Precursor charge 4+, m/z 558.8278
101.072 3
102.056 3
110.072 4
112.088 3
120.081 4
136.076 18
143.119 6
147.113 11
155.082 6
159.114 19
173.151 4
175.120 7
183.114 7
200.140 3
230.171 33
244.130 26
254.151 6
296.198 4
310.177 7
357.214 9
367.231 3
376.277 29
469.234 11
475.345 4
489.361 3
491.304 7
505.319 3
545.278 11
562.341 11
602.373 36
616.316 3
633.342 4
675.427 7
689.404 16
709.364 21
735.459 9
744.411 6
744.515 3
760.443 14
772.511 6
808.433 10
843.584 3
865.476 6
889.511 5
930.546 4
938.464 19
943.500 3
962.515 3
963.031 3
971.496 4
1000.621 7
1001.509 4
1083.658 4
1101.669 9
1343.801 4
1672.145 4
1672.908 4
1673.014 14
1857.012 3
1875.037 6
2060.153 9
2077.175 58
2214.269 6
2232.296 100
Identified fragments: 2232.296 (p); 230.171 (cleaved tag); 376.277 (y1); 1101.669 (b6); 1000.621 (b5); 491.304 (y2); 772.511 (b3); 889.511 (y5); 1083.658 (b6-18); 1343.801 (b8); 102.056 (imm(E)); 101.072 (imm(Q)); 744.515 (a3); 1857.012 (b12); 112.088 (imm(R-17))
Call: [TMT6plex]-K[TMT6plex]GQVETIEQNRDK[TMT6plex]
Estimated confidence: probable
Other contenders: n/a
PTMs: a TMT 6/10/11-plex tag on the N-terminus, a TMT 6/10/11-plex tag on K1 and a TMT 6/10/11-plex tag on K13
Chemical formula: C87[13C]12H169N24[15N]3O30
Mass error: -1.0 ppm
Bond coverage: 6 of 12
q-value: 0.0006
Protein: Metalloprotease PmbA (pmbA, Q0K887)
Residues: 53-65
Organism: Cupriavidus necator
Observed mass: 2231.282 Da
Order taken from the database: K1-Q3, V4-E5, I7-E8, Q9-R11

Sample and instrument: Biological source: Cupriavidus necator H16. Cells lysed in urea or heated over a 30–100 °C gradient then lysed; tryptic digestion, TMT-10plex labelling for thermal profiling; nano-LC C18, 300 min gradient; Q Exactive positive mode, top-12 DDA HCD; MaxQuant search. The proteins underwent trypsin digestion. Spectrometer: Q Exactive. Peaks come from MaxQuant's processed lists, in which most multiply charged fragments are given as 1+.